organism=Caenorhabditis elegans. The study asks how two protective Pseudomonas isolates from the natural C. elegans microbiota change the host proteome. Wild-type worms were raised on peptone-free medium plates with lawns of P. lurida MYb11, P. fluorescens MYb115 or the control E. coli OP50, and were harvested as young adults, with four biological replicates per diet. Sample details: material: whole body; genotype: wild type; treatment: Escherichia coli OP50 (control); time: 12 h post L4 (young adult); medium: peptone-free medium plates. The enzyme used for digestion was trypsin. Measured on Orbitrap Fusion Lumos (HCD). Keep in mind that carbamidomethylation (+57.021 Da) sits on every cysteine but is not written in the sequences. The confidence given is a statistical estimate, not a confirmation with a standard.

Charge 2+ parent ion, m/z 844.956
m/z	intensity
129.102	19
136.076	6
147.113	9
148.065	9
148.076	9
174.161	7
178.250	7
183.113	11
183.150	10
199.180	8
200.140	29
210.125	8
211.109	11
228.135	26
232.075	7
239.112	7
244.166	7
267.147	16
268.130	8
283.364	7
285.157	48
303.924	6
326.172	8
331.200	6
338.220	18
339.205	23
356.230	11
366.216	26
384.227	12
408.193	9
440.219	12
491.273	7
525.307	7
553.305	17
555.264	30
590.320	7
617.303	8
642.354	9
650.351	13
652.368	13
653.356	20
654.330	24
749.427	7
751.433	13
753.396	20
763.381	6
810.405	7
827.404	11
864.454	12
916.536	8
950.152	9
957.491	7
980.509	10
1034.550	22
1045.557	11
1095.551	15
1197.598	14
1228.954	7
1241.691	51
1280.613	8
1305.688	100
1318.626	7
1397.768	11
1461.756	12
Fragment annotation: y1 at 147.11 | y3 at 408.19 | y4 at 555.26 | y5 at 654.33 | y6 at 753.40 | y8 at 980.51 | y9 at 1095.55 | y11 at 1305.69 | y11^2 at 653.36 | y13 at 1461.76 | b2 at 228.14 | b3 at 285.16 | b4 at 384.23 | y1-H2O at 129.10 | y11-CH4SO at 1241.69 | b2-H2O at 210.13 | b2-NH3 at 211.11 | b3-H2O at 267.15 | b3-NH3 at 268.13 | b4-H2O at 366.22 | a2 at 200.14 | a4 at 356.23 | int PLD at 326.17 | int PLDNIV at 652.37
Leading candidate: QVGVPLDNIVVFM[+15.9949]NK
Confidence: 0.99
Mods: oxidation on M13
Elemental formula: C76H125N19O22S
Theoretical neutral mass: 1687.8967 Da
Cleavages seen: 10 of 14
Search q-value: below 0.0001
Observed mass: 1687.897 Da
Order taken from the database: Q1-V2, P5-L6, N8-I9, M13-N14